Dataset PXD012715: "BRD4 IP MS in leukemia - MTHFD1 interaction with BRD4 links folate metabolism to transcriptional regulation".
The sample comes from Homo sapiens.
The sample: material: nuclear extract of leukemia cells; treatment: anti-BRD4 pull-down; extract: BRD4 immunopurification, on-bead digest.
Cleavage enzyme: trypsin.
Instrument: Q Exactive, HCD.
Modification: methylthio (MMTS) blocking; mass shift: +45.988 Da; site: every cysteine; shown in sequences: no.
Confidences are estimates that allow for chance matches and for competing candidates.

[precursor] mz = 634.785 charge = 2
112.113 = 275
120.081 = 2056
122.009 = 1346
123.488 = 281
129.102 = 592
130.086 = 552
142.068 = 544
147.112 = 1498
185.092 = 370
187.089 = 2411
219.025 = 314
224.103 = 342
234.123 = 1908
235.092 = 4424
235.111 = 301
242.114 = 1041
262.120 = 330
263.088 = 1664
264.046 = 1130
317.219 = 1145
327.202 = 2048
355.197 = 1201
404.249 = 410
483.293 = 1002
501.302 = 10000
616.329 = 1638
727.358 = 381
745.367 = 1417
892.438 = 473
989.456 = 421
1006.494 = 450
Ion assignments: 120.081 imm. F; 129.102 y1-H2O; 130.086 y1-NH3; 147.112 y1; 185.092 PS internal; 224.103 PSG-H2O internal; 234.123 NF-CO internal; 235.092 a2; 242.114 PSG internal; 262.120 NF internal; 263.088 b2; 264.046 CN internal; 317.219 y3; 355.197 PSGL internal; 404.249 y4; 483.293 y5-H2O; 501.302 y5; 616.329 y6; 727.358 y7-H2O; 745.367 y7; 892.438 y8; 989.456 y9-NH3
Best candidate: LCNFEDPSGLK (confidence 99%)
Theoretical neutral mass: 1267.5577 Da; Share of listed intensity explained: 81%; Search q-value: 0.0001; Protein: BTB/POZ domain-containing protein KCTD9 (KCTD9, Q7L273); Stretches of unproven order: L1-C2, G9-L10